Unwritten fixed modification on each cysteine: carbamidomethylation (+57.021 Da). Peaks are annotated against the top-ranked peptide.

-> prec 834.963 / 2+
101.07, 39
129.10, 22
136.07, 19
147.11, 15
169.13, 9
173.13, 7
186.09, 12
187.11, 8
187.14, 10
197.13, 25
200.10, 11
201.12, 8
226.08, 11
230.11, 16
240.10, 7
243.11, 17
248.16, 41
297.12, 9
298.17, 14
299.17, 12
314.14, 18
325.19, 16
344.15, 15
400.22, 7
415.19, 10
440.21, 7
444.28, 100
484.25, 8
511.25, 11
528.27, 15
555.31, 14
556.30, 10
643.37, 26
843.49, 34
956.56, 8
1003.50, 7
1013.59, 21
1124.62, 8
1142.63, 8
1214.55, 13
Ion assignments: 147.11 is y1; 248.16 is y2; 444.28 is y4; 643.37 is y6; 843.49 is y8; 956.56 is y9; 1013.59 is y10; 528.27 is b5; 129.10 is y1-H2O; 555.31 is y5-NH3; 1124.62 is y11-NH3; 197.13 is b2-H2O; 325.19 is b3-H2O; 440.21 is b4-NH3; 511.25 is b5-NH3; 187.14 is a2; 173.13 is internal TV-CO; 186.09 is internal NA; 200.10 is internal AQ; 201.12 is internal TV; 230.11 is internal TQ; 243.11 is internal QN; 298.17 is internal PVT; 299.17 is internal QGI; 314.14 is internal QNA; 344.15 is internal TQN; 400.22 is internal QGIT; 415.19 is internal TQNA; 101.07 is Q immonium
Call: LTQNAQGITVAQPVTK
Reliability: 0.90
PTMs: none | Monoisotopic mass: 1667.9206 Da | Share of listed intensity explained: 84% | Bonds covered: 8 of 15 | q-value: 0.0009 | Precursor neutral mass: 1667.911 Da | Order taken from the database: L1-A5, T9-V10, A11-Q12, P13-V14

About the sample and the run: Digestion: trypsin. Measured on Q Exactive (HCD).